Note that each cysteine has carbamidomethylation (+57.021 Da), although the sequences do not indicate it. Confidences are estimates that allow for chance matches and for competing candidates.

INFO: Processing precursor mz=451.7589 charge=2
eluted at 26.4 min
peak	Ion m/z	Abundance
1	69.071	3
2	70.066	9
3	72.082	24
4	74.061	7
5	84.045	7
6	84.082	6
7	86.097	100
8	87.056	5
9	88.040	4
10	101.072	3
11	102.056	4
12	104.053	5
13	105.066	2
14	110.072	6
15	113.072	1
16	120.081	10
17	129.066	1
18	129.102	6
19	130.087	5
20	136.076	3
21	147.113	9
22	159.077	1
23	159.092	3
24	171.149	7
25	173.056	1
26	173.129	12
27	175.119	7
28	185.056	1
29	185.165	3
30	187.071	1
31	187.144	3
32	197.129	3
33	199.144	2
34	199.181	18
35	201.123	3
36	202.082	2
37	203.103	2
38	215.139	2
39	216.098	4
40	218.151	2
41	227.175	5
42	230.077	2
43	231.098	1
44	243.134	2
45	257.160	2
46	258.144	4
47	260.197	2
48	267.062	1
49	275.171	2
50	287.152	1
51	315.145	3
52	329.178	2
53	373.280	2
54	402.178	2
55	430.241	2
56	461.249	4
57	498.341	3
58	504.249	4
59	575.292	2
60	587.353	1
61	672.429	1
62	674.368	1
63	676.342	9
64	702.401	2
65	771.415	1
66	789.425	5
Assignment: ILTNWQK
Confidence: near certain, 99%
Other contenders: none
PTMs: none; Explained intensity: 61%; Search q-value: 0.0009; Observed mass: 901.503 Da
Annotated peaks: y1 = 147.113, y2 = 275.171, y3 = 461.249, y4 = 575.292, y5 = 676.342, y6 = 789.425, b2 = 227.175, y1-H2O = 129.102, y1-NH3 = 130.087, y2-H2O = 257.160, y2-NH3 = 258.144, y6-H2O = 771.415, a2 = 199.181, int LT-CO = 187.144, int LT-H2O = 197.129, int LT = 215.139, int TN = 216.098, int WQ-CO = 287.152, int WQ = 315.145, int TNW = 402.178, immonium T = 74.061, immonium Q-NH3 = 84.045, immonium K-NH3 = 84.082, immonium L/I = 86.097, immonium N = 87.056, immonium Q = 101.072, immonium W = 159.092

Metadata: Proteins were proteolysed with trypsin. Fragmentation = HCD.